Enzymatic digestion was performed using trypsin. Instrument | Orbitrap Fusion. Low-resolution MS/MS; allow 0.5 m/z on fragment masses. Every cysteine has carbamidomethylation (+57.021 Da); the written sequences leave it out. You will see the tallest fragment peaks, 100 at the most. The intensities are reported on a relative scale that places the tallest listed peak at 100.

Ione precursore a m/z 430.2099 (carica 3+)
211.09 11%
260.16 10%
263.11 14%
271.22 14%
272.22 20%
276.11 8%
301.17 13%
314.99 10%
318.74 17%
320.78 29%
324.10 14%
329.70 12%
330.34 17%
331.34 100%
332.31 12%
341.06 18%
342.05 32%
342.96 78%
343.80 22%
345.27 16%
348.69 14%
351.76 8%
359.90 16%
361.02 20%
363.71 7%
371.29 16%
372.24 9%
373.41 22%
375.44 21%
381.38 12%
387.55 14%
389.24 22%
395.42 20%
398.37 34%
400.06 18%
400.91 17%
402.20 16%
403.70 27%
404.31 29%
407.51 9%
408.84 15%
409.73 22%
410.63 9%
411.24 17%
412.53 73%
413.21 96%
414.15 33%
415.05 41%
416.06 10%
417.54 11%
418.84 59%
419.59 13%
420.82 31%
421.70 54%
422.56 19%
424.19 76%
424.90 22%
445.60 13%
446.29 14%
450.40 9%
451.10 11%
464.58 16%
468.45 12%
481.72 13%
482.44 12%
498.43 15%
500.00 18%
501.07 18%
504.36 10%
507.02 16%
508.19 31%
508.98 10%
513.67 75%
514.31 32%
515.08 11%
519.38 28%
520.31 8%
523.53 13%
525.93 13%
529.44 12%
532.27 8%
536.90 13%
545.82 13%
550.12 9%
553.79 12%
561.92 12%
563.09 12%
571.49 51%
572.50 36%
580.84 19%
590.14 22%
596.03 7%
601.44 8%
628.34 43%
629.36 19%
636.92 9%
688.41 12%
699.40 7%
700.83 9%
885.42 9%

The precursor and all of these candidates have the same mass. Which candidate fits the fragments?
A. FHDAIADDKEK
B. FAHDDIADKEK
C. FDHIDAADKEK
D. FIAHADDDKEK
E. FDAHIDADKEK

(C)

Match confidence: 0.99
Peak assignments:
276.11,y2
404.31,y3
519.38,y4
331.34,y6^2
445.60,y8^2
513.67,y9^2
342.96,y9^3
571.49,y10^2
263.11,b2
628.34,b5
314.99,b5^2
699.40,b6
885.42,b8
520.31,y4 M+1
629.36,b5 M+1